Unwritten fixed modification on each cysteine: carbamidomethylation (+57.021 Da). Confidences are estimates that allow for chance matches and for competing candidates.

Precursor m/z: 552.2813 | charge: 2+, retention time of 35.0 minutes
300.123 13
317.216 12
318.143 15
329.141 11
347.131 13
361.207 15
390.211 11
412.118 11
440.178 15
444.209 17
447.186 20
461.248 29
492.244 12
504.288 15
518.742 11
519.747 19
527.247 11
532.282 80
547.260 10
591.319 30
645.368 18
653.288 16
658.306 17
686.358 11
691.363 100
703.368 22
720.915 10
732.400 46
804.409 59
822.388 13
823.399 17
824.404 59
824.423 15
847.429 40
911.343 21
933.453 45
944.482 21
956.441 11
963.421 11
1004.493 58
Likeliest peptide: VAETENVDVK
Confidence: very likely, 95%
Chemical formula: C46H78N12O19; Calculated mass: 1102.5506 Da; Share of listed intensity explained: 22%; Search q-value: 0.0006; Species: Schizosaccharomyces pombe; Observed mass: 1102.548 Da
Fragment assignments:
- y3, 361.21
- internal TENV, 444.21
- y6, 703.37
- y7, 804.41
- y8, 933.45
- y9, 1004.49
Likely also present: TGPDSLAAQSR, 2+, precursor 551.78. Ions: y3 390.21, y4 461.25, y5 532.28, y6 645.37, y7 732.40, y8 847.43, y9 944.48

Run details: The specimen is from Schizosaccharomyces pombe 927. The study identifies translational activators (Cbp7, Cbp8) and partners controlling Cytb and Cox1 synthesis in fission yeast mitochondria. cMyc-tagged Cbp7, Mrh5 and Ppr4 were immunoprecipitated from mitochondrial extracts, with an untagged wild type as control, and co-purifying proteins were identified by LC-MS/MS. Sample details: material: mitochondria; extract: anti-cMyc immunoprecipitate. The enzyme used for digestion was trypsin. These spectra were measured on timsTOF Pro.